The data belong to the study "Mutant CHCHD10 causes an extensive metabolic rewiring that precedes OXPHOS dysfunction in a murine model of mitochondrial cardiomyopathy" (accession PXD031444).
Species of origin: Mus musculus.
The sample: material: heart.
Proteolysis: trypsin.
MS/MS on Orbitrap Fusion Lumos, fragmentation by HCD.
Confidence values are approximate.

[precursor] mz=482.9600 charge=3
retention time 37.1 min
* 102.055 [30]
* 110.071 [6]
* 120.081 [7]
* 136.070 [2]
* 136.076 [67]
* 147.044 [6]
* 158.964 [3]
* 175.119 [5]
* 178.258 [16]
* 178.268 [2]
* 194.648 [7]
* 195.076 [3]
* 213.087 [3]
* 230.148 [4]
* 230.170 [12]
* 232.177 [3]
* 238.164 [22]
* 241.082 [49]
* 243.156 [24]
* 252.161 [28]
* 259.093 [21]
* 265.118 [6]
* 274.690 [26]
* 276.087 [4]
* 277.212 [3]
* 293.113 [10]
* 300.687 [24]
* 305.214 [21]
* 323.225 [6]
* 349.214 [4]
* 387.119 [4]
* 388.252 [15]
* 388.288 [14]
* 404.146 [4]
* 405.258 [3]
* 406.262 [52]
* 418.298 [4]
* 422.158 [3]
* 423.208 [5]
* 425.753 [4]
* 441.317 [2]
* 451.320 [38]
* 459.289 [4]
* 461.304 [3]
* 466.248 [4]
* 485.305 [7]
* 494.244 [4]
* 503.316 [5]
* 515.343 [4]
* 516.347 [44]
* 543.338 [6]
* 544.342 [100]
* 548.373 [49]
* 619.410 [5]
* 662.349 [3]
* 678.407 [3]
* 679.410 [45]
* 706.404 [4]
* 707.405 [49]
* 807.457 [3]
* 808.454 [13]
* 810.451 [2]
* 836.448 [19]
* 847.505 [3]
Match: (+304.21)-TPPPMAPK(+304.21) (99%)
PTMs: a TMTpro tag on the N-terminus and a TMTpro tag on K8
Molecular formula: C54[13C]14H113N11[15N]4O16S
Monoisotopic mass: 1445.8562 Da
Intensity explained: 28%
Backbone bonds with an ion: 6 of 7
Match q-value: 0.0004
From protein: Synaptopodin 2-like protein (Synpo2l, Q8BWB1)
Protein positions: 702-709
Order not fixed by the main ion series: P4-M5
Fragment matches:
* 102.055 [30] = ?
* 110.071 [6] = ?
* 120.081 [7] = ?
* 136.070 [2] = ?
* 136.076 [67] = ?
* 147.044 [6] = ?
* 158.964 [3] = ?
* 175.119 [5] = ?
* 178.258 [16] = ?
* 178.268 [2] = ?
* 194.648 [7] = ?
* 195.076 [3] = ?
* 213.087 [3] = ?
* 230.148 [4] = ?
* 230.170 [12] = ?
* 232.177 [3] = ?
* 238.164 [22] = ?
* 241.082 [49] = ?
* 243.156 [24] = ?
* 252.161 [28] = ?
* 259.093 [21] = ?
* 265.118 [6] = ?
* 274.690 [26] = y(2)++
* 276.087 [4] = ?
* 277.212 [3] = ?
* 293.113 [10] = ?
* 300.687 [24] = ?
* 305.214 [21] = cleaved tag
* 323.225 [6] = ?
* 349.214 [4] = ?
* 387.119 [4] = ?
* 388.252 [15] = ?
* 388.288 [14] = ?
* 404.146 [4] = ?
* 405.258 [3] = ?
* 406.262 [52] = b(1)+
* 418.298 [4] = ?
* 422.158 [3] = ?
* 423.208 [5] = PPPM internal
* 425.753 [4] = ?
* 441.317 [2] = ?
* 451.320 [38] = y(1)+
* 459.289 [4] = ?
* 461.304 [3] = ?
* 466.248 [4] = ?
* 485.305 [7] = b(2)-H2O+
* 494.244 [4] = PPPMA internal
* 503.316 [5] = b(2)+
* 515.343 [4] = ?
* 516.347 [44] = ?
* 543.338 [6] = ?
* 544.342 [100] = ?
* 548.373 [49] = y(2)+
* 619.410 [5] = y(3)+
* 662.349 [3] = ?
* 678.407 [3] = ?
* 679.410 [45] = b(4)-H2O+
* 706.404 [4] = ?
* 707.405 [49] = ?
* 807.457 [3] = ?
* 808.454 [13] = ?
* 810.451 [2] = b(5)-H2O+
* 836.448 [19] = ?
* 847.505 [3] = y(5)+